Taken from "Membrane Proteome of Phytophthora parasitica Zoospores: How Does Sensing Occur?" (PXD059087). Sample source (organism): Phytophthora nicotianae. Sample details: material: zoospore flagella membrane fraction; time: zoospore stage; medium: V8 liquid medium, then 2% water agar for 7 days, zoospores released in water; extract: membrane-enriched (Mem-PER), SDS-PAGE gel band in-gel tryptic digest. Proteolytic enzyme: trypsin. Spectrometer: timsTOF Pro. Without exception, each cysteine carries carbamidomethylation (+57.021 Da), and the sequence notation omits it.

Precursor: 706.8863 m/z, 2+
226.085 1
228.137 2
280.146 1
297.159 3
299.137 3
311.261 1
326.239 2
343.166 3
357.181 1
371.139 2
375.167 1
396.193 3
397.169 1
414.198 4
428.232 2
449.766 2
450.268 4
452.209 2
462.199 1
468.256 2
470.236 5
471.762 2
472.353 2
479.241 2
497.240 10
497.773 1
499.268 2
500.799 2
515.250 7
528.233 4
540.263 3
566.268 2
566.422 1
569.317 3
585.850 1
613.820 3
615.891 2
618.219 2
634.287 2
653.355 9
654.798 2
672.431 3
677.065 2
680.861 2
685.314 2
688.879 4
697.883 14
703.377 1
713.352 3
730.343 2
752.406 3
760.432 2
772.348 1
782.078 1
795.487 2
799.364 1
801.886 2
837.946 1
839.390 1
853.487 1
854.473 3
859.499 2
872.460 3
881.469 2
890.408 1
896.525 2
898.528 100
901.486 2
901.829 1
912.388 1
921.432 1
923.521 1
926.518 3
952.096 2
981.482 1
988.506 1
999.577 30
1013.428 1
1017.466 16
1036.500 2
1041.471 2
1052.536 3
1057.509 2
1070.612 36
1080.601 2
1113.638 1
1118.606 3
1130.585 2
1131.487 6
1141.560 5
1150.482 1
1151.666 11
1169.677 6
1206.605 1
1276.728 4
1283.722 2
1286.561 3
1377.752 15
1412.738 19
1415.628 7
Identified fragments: 472.353: y(4) | 672.431: y(6) +EA | 898.528: y(8) +PE | 449.766: y(8)++ | 999.577: y(9) +T | 1070.612: y(10) +A | 1169.677: y(11) +V | 1283.722: y(12) +N | 343.166: b(3) +Q(deam)NV | 414.198: b(4) +A | 515.250: b(5) +T | 1151.666: y(11)-H2O | 226.085: b(2)-H2O | 396.193: b(4)-H2O | 397.169: b(4)-NH3 | 497.240: b(5)-H2O | 1036.500: b(10)-H2O | 697.883: precursor-H2O++ | 653.355: PEEAIL internal
Candidate sequences:
#1 Q(deam)NVATPEEAILVK 75%
#2 QN(deam)VATPEEAILVK 25%
Localization is not certain.